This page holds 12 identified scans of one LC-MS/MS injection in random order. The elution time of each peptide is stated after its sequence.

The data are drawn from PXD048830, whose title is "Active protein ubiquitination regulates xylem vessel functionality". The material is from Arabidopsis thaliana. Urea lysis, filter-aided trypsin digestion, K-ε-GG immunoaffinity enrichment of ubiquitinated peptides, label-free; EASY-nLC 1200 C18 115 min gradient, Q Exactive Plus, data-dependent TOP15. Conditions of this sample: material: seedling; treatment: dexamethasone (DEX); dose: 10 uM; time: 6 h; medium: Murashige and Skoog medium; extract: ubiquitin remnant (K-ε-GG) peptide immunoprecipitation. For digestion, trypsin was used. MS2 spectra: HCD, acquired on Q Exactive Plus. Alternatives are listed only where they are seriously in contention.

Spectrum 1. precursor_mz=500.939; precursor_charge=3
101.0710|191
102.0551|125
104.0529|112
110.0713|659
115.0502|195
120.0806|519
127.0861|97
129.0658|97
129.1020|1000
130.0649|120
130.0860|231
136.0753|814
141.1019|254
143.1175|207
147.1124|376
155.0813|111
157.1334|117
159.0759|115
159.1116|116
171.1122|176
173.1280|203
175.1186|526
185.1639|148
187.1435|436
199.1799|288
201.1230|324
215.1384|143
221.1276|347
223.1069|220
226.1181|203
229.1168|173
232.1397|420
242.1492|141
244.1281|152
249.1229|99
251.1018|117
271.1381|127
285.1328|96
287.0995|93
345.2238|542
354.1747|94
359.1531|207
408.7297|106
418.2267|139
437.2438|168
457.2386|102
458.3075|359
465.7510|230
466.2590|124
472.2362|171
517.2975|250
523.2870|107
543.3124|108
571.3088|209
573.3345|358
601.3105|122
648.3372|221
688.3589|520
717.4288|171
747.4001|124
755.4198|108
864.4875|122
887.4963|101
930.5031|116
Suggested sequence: DKDLVK[+114.0429]DDLIGR
Certainty: high
Explained peaks:
175.1186  y1+
226.1181  b2-H2O+
232.1397  y2+
244.1281  b2+
345.2238  y3+
359.1531  b3+
457.2386  y7-NH3++
458.3075  y4+
465.7510  y7++
472.2362  b4+
543.3124  a5+
571.3088  b5+
573.3345  y5+
688.3589  y6+
930.5031  y7+
Eluted at 41.1 min

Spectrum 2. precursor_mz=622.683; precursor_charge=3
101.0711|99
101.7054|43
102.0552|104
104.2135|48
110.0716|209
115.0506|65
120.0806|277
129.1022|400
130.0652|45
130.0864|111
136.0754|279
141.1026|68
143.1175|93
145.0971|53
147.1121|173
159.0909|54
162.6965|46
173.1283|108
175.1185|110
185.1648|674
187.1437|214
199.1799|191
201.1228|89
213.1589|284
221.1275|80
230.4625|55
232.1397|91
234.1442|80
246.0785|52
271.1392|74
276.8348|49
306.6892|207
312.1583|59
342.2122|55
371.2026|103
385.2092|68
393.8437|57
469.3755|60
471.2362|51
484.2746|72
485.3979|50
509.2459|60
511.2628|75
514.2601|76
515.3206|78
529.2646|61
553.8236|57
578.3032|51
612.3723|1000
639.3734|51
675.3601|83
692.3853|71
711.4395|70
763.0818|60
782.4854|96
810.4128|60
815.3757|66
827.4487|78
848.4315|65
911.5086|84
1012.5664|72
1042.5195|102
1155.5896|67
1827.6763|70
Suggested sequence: VLGDVK[+114.0429]QTEAVPPIASK
Certainty: high
Explained peaks:
101.0711  imm. Q
102.0552  imm. E
129.1022  y1-H2O+
130.0864  y1-NH3+
147.1121  y1+
185.1648  a2+
201.1228  y4-NH3++
213.1589  b2+
234.1442  y2+
306.6892  y6++
342.2122  int(VK[+114.0429])
371.2026  int(K[+114.0429]Q)
385.2092  b4+
484.2746  b5+
514.2601  int(GDVK[+114.0429])
515.3206  y5+
578.3032  b10++
612.3723  y6+
711.4395  y7+
782.4854  y8+
827.4487  y15++
911.5086  y9+
1012.5664  y10+
1155.5896  b10+
Eluted at 50.7 min

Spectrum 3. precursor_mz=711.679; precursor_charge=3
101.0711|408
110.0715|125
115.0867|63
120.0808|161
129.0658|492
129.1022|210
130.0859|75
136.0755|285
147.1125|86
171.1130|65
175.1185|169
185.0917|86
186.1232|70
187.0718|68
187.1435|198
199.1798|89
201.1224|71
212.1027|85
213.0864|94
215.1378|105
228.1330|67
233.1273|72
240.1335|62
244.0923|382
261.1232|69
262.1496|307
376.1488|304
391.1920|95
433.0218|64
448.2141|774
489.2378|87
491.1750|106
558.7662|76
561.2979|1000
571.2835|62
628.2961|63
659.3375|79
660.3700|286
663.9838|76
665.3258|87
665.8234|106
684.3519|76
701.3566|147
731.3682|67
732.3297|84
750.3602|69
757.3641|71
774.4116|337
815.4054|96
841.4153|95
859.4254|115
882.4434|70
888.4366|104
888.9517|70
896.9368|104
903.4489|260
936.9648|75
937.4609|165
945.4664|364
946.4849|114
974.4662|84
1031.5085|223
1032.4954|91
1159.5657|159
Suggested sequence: GADPYDLK[+114.0429]QQENVLGESR
Certainty: high
Explained peaks:
101.0711  a2+
129.0658  b2+
136.0755  imm. Y
171.1130  int(LG)
175.1185  y1+
185.0917  int(DP-CO)
187.0718  int(AD)
213.0864  int(DP)
233.1273  int(PY-CO)
244.0923  b3+
261.1232  int(PY)
262.1496  y2+
376.1488  int(DPY)
391.1920  y3+
448.2141  y4+
491.1750  int(DPYD)
561.2979  y5+
571.2835  y10-H2O++
660.3700  y6+
701.3566  y11++
731.3682  int(PYDLK[+114.0429])
774.4116  y7+
815.4054  y13++
859.4254  int(PYDLK[+114.0429]Q)
888.4366  y14-NH3++
896.9368  y14++
903.4489  y8+
936.9648  y15-NH3++
937.4609  y15-NH3++ 13C
945.4664  y15++
974.4662  b8+
1031.5085  y9+
1159.5657  y10+
Eluted at 57.2 min

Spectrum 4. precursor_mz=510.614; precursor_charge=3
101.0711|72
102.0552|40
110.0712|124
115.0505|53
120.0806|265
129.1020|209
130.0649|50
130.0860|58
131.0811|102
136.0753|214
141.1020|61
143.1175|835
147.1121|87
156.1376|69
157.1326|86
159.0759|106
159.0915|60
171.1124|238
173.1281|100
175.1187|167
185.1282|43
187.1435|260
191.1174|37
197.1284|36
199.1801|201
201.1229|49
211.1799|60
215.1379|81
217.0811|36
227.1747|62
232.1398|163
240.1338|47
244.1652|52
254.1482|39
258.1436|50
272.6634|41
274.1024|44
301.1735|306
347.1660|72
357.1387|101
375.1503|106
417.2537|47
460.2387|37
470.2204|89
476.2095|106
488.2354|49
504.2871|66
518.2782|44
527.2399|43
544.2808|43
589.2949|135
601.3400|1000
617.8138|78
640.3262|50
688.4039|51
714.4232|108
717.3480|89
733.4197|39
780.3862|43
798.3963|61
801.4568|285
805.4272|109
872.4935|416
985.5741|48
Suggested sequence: GLSADTIASLPSK[+114.0429]R
Certainty: high
Explained peaks:
131.0811  int(SA-CO)
143.1175  a2+
157.1326  int(IA-CO)
159.0759  int(SA)
171.1124  b2+
173.1281  int(LS-CO)
175.1187  y1+
185.1282  int(IA)
187.1435  int(TI-CO)
197.1284  int(TI-H2O)
201.1229  int(LS)
215.1379  int(TI)
217.0811  int(DT)
240.1338  b3-H2O+
258.1436  b3+
274.1024  int(SAD)
301.1735  y4++
375.1503  int(SADT)
417.2537  y2+
504.2871  y3+
527.2399  b6-H2O+
601.3400  y4+
640.3262  b7-H2O+
714.4232  y5+
798.3963  b9-H2O+
801.4568  y6+
872.4935  y7+
985.5741  y8+
Eluted at 51.8 min

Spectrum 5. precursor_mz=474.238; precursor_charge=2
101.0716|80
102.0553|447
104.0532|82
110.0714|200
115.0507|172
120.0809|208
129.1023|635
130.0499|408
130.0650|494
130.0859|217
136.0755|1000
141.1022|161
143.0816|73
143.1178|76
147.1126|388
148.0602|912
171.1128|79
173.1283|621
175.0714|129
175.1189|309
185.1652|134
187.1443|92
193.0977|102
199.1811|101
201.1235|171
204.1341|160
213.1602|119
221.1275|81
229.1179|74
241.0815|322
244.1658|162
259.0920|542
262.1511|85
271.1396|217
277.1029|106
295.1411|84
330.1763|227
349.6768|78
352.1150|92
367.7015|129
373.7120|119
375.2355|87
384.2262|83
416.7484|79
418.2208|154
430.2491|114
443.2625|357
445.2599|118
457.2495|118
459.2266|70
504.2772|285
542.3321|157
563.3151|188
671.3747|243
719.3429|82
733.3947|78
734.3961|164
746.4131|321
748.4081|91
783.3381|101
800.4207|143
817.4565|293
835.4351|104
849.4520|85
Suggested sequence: SK[+114.0429]IVEEE
Certainty: high
Explained peaks:
102.0553  imm. E
130.0499  y1-H2O+
148.0602  y1+
259.0920  y2-H2O+
277.1029  y2+
330.1763  b2+
443.2625  b3+
542.3321  b4+
671.3747  b5+
800.4207  b6+
Eluted at 12.6 min

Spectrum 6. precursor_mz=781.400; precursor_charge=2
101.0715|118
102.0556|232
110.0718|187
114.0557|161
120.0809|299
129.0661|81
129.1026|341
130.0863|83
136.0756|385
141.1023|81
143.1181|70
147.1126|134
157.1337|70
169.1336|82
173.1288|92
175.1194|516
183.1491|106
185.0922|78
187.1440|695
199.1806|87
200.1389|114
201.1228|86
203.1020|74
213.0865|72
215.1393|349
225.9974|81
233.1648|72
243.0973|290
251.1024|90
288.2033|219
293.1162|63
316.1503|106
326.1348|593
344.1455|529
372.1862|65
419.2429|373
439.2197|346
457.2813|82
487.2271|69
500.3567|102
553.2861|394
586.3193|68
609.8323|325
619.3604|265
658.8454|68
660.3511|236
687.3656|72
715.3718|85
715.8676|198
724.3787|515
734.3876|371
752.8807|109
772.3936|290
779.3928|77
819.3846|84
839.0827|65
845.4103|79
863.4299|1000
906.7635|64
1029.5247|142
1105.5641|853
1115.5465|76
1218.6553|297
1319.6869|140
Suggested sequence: [+42.0106]-AETLK[+114.0429]EDSIMIR
Certainty: high
Explained peaks:
102.0556  imm. E
114.0557  b1+
173.1288  int(SI-CO)
175.1194  y1+
187.1440  int(TL-CO)
201.1228  int(SI)
215.1393  int(TL)
243.0973  b2+
288.2033  y2+
316.1503  a3+
326.1348  b3-H2O+
344.1455  b3+
372.1862  int(K[+114.0429]E)
419.2429  y3+
439.2197  b4-H2O+
553.2861  y8++
586.3193  int(ETLK[+114.0429])
609.8323  y9++
619.3604  y5+
660.3511  y10++
715.8676  y11-H2O++
734.3876  y6+
772.3936  prec-H2O++
845.4103  y7-H2O+
863.4299  y7+
1105.5641  y8+
1218.6553  y9+
1319.6869  y10+
Eluted at 70.6 min

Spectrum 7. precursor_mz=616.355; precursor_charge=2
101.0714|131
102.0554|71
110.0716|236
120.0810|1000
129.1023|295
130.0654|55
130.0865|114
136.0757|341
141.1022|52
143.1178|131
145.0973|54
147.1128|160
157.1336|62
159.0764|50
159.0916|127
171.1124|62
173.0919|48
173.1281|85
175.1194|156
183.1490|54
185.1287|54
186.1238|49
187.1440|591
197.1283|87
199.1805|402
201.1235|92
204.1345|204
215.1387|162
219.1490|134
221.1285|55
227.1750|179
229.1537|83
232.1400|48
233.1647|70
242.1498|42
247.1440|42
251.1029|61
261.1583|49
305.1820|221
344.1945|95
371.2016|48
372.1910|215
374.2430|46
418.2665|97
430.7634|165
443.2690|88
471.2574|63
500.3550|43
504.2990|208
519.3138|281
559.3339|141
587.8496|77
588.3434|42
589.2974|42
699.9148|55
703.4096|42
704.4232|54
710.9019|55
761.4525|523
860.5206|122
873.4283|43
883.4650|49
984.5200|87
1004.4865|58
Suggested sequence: [-17.0265]-QIFVK[+114.0429]TLTGK
Certainty: high
Explained peaks:
101.0714  imm. Q
120.0810  imm. F
129.1023  y1-H2O+
130.0865  y1-NH3+
147.1128  y1+
159.0764  int(TG)
186.1238  y2-H2O+
187.1440  int(TL-CO)
197.1283  a2+
204.1345  y2+
215.1387  int(TL)
219.1490  int(FV-CO)
233.1647  int(IF-CO)
247.1440  int(FV)
261.1583  int(IF)
305.1820  y3+
344.1945  a3+
372.1910  b3+
418.2665  y4+
430.7634  y7++
443.2690  a4+
471.2574  b4+
504.2990  y8++
519.3138  y5+
761.4525  y6+
860.5206  y7+
Eluted at 71.6 min

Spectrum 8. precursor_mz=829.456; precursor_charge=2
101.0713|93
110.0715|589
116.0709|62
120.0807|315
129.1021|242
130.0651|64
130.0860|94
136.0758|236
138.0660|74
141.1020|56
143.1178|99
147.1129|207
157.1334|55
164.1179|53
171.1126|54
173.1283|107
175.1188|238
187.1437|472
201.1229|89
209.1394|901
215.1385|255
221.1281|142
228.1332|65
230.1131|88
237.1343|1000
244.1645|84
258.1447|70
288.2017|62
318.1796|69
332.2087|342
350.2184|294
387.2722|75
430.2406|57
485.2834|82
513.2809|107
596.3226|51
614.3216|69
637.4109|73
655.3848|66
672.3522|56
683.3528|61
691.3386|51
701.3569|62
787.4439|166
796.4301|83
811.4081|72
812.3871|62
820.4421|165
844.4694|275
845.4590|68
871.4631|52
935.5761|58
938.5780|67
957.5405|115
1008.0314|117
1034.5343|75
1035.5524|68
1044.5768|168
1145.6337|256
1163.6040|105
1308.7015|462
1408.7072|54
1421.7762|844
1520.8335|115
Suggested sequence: HVIYTSLGPIFSPAR
Certainty: high
Explained peaks:
110.0715  imm. H
120.0807  imm. F
136.0758  imm. Y
143.1178  int(LG-CO)
171.1126  int(LG)
173.1283  int(SL-CO)
175.1188  y1+
201.1229  int(SL)
209.1394  a2+
237.1343  b2+
258.1447  int(SLG)
332.2087  b3-H2O+
350.2184  b3+
430.2406  y4+
485.2834  a4+
513.2809  b4+
596.3226  b5-H2O+
614.3216  b5+
683.3528  b6-H2O+
701.3569  b6+
787.4439  y7+
796.4301  b7-H2O+
820.4421  prec-H2O++
844.4694  y8+
871.4631  b8+
957.5405  y9+
1044.5768  y10+
1145.6337  y11+
1308.7015  y12+
1421.7762  y13+
1520.8335  y14+
Eluted at 73.1 min

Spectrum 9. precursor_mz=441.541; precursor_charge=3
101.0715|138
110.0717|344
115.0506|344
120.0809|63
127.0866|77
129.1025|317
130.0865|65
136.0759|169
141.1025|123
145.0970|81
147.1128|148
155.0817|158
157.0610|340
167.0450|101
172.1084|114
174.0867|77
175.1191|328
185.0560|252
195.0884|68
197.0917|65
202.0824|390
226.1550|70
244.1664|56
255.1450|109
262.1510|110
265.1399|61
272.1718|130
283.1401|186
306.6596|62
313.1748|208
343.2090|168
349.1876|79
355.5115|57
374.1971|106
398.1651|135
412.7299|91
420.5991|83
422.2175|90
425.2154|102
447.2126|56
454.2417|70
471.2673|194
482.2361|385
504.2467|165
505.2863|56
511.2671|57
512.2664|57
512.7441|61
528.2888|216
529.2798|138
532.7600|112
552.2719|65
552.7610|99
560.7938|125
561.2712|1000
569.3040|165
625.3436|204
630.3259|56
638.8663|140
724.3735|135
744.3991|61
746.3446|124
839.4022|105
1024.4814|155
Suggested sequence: SNPGQDK[+114.0429]GYSR
Certainty: high
Explained peaks:
101.0715  imm. Q
136.0759  imm. Y
174.0867  a2+
175.1191  y1+
185.0560  b2-NH3+
202.0824  b2+
262.1510  y2+
283.1401  int(PGQ)
398.1651  int(PGQD)
425.2154  y3+
482.2361  y4+
512.7441  y8++
552.7610  y9-NH3++
561.2712  y9++
724.3735  y5+
839.4022  y6+
1024.4814  y8+
Eluted at 6.3 min

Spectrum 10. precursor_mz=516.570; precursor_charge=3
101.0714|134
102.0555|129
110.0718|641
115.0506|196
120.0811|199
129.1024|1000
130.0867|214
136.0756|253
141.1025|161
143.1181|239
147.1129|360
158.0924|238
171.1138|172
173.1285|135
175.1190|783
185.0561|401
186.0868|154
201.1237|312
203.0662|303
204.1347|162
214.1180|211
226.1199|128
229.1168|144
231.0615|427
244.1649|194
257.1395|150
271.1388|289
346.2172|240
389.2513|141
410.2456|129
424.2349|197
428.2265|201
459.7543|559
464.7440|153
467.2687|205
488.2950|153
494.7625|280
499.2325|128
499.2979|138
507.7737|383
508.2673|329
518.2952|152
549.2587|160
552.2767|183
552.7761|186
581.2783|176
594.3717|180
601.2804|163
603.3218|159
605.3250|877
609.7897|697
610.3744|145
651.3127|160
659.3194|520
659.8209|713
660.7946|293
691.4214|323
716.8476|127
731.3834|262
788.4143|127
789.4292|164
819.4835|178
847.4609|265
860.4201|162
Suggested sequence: DDVDDKEQDAK[+114.0429]R
Certainty: high
Explained peaks:
101.0714  imm. Q
102.0555  imm. E
158.0924  y1-NH3+
175.1190  y1+
203.0662  a2+
231.0615  b2+
488.2950  y3+
494.7625  y7++
552.2767  y8++
552.7761  y8++ 13C
601.2804  y9-NH3++
603.3218  y4+
609.7897  y9++
659.3194  y10++
659.8209  y10++ 13C
731.3834  y5+
860.4201  y6+
Eluted at 6.7 min

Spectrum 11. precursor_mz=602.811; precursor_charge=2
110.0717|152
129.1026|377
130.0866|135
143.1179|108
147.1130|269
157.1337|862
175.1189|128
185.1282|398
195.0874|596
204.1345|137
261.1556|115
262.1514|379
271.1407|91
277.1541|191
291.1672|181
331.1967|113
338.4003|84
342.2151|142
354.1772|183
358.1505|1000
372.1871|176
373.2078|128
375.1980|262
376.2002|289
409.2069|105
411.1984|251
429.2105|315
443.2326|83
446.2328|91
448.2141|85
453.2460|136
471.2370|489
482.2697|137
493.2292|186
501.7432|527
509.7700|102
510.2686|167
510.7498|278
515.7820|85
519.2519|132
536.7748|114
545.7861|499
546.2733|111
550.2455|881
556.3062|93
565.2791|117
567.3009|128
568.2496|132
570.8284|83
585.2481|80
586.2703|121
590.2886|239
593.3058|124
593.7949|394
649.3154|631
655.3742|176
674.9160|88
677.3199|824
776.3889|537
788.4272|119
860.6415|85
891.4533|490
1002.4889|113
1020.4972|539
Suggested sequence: AIEK[+114.0429]VGSDSGK
Certainty: high
Explained peaks:
129.1026  y1-H2O+
130.0866  y1-NH3+
147.1130  y1+
157.1337  a2+
185.1282  b2+
204.1345  y2+
291.1672  y3+
446.2328  y8++
493.2292  y5+
501.7432  y9-H2O++
510.7498  y9++
550.2455  y6+
556.3062  b4+
567.3009  y10++
649.3154  y7+
655.3742  b5+
891.4533  y8+
1002.4889  y9-H2O+
1020.4972  y9+
Eluted at 6.5 min

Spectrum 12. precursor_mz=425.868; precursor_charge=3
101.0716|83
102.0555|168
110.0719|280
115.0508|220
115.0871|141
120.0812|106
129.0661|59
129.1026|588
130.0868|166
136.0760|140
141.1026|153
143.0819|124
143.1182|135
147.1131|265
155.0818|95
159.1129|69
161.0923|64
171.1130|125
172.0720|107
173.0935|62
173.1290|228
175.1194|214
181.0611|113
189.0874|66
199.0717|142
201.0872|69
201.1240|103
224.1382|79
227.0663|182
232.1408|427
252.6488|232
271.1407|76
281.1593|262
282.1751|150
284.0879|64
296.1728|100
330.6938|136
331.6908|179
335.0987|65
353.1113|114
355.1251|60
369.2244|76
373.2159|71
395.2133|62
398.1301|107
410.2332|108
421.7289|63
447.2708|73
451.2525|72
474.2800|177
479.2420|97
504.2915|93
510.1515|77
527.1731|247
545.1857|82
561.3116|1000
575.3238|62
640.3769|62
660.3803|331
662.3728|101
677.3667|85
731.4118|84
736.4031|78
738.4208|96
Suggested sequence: EDGNEAVSK[+114.0429]GR
Certainty: high
Explained peaks:
102.0555  a1+
175.1194  y1+
227.0663  b2-H2O+
232.1408  y2+
281.1593  y4++
284.0879  b3-H2O+
330.6938  y5++
398.1301  b4-H2O+
421.7289  y7-H2O++
474.2800  y3+
479.2420  y8-NH3++
527.1731  b5-H2O+
545.1857  b5+
561.3116  y4+
660.3803  y5+
731.4118  y6+
Eluted at 6.1 min